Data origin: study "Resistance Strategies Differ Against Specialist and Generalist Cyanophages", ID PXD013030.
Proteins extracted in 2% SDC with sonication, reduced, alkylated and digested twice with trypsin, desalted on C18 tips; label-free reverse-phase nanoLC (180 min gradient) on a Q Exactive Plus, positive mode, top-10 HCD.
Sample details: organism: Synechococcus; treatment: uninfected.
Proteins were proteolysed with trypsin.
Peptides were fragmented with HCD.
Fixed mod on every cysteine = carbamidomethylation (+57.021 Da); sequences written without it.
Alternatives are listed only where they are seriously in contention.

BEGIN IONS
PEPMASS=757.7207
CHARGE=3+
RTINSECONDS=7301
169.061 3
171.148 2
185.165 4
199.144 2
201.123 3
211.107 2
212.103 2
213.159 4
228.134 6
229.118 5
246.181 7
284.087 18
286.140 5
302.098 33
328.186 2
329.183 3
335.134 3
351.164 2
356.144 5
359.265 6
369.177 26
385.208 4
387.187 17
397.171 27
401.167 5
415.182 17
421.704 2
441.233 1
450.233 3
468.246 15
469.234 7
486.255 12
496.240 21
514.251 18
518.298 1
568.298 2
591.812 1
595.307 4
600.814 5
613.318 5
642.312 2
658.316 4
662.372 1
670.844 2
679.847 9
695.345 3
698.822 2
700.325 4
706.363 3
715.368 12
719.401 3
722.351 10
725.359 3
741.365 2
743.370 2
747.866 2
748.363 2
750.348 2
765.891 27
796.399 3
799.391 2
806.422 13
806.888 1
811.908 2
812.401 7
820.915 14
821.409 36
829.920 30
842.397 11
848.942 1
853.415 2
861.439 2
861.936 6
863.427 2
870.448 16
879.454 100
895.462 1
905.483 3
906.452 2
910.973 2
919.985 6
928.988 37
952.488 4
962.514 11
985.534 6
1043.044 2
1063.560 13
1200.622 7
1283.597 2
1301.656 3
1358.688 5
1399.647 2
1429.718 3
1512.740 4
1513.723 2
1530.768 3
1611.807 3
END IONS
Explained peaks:
* 169.06 = b(2)-H2O
* 171.15 = int(VV-CO)
* 185.17 = int(LV-CO)
* 199.14 = int(VV)
* 201.12 = int(DL-CO)
* 213.16 = int(LV)
* 228.13 = int(VQ)
* 229.12 = int(DL)
* 246.18 = y(2)
* 284.09 = b(3)-H2O
* 286.14 = int(GDL)
* 302.10 = b(3)
* 328.19 = int(DLV)
* 329.18 = int(VQT)
* 359.27 = y(3)
* 385.21 = int(GDLV)
* 387.19 = a(4)
* 397.17 = b(4)-H2O
* 415.18 = b(4)
* 486.26 = a(5)
* 496.24 = b(5)-H2O
* 514.25 = b(5)
* 591.81 = y(12)-H2O++
* 595.31 = b(6)-H2O
* 600.81 = y(12)++
* 613.32 = b(6)
* 662.37 = y(6)
* 670.84 = y(14)-H2O++
* 679.85 = y(14)++
* 706.36 = y(15)-H2O++
* 715.37 = y(15)++
* 765.89 = y(16)++
* 806.42 = y(8)
* 820.92 = y(17)-H2O++
* 821.41 = y(17)-NH3++
* 829.92 = y(17)++
* 870.45 = y(18)-H2O++
* 879.45 = y(18)++
* 919.99 = y(19)-H2O++
* 928.99 = y(19)++
* 962.51 = y(10)
* 985.53 = y(20)++
* 1043.04 = y(21)++
* 1063.56 = y(11)
* 1200.62 = y(12)
* 1301.66 = y(13)
* 1358.69 = y(14)
* 1429.72 = y(15)
* 1530.77 = y(16)
Potential peptides:
1) EGDLVVQTAGTHTGVSGSTDLVK | very high
Precursor mass error: +0.6 ppm; Matched intensity: 76%; Backbone bonds with an ion: 16 of 22; Order taken from the database: E1-G2, G14-V15, S16-G17, S18-D20, V22-K23